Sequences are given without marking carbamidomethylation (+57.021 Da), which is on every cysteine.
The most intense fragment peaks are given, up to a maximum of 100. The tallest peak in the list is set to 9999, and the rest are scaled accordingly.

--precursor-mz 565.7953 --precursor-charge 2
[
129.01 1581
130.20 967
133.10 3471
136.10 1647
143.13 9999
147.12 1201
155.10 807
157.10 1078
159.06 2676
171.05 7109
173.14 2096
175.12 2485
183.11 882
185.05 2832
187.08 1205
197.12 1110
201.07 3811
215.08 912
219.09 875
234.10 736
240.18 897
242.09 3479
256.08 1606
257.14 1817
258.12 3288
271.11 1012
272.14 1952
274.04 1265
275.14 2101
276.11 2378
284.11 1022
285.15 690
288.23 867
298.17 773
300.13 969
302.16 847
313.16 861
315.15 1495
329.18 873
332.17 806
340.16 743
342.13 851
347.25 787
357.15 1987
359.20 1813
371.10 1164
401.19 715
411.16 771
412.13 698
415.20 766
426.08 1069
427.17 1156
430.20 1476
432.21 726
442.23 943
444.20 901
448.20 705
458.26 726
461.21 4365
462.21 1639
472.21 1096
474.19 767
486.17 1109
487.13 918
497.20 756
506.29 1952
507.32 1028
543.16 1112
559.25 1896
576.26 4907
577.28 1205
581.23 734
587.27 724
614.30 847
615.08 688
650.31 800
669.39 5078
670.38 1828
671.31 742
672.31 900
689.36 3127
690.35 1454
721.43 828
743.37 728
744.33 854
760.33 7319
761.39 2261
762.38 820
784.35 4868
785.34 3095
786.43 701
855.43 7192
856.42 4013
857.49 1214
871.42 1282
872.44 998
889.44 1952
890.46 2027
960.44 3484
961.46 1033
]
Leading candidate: GLAEAIDWQK
Confidence in the match: 0.99
Alternative assignments: nothing close
Intensity explained: 40%
Source protein: Thiazole synthase (thiG, Q112X4)
Position in protein: 68-77
Precursor neutral mass: 1129.576 Da
Annotated peaks: a2 (143.13), y1 (147.12), immonium W (159.06), b2 (171.05), b3 (242.09), y2-H2O (257.14), y2-NH3 (258.12), y2 (275.14), b4 (371.10), b5 (442.23), y3-NH3 (444.20), y3 (461.21), y3 M+1 (462.21), y4-NH3 (559.25), y4 (576.26), y4 M+1 (577.28), y5-NH3 (672.31), y5 (689.36), y5 M+1 (690.35), y6-NH3 (743.37), y6 (760.33), y6 M+1 (761.39), y7-H2O (871.42), y7 (889.44), y8 (960.44), y8 M+1 (961.46)

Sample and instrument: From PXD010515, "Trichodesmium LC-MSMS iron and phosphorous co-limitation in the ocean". The analysed material came from Trichodesmium erythraeum IMS101. Digestion of the proteins employed trypsin. The instrument was Orbitrap Fusion. Fragments were measured at unit resolution, so match them within 0.5 m/z.